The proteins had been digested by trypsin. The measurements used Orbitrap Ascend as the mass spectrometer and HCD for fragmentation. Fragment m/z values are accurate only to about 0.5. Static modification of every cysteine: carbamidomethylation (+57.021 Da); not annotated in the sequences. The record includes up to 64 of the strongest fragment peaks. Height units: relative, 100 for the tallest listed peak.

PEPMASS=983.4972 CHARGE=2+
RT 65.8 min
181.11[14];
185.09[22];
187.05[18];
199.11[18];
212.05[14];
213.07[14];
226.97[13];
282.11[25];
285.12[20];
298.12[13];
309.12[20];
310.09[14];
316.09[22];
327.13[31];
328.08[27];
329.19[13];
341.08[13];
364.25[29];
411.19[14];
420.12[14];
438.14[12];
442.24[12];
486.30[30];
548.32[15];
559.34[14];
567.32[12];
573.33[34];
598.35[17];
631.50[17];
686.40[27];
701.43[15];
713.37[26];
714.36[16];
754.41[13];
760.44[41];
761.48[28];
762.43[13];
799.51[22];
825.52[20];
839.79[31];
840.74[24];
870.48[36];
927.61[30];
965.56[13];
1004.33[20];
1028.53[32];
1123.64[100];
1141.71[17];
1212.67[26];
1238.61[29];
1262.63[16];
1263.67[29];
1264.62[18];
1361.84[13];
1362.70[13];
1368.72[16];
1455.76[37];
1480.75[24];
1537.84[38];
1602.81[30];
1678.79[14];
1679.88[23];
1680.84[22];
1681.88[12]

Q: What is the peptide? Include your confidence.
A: GEELGGGQDPVQLLSGFPR(+10.01)
Confidence: 99%

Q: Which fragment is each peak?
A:
mz,ion
1123.64,y10+
760.44,y15-H2O++
1537.84,y15+
573.33,y5+
927.61,y8+
486.30,y4+ or b5+
1238.61,y11+
1263.67,b13-NH3+
686.40,y6+
282.11,y2+
1480.75,b15+ or y14+
316.09,b3+
799.51,y7+
185.09,y1+
187.05,b2+
1264.62,b13-NH3+ isotope
1262.63,b13-H2O+
411.19,b4-H2O+
298.12,b3-H2O+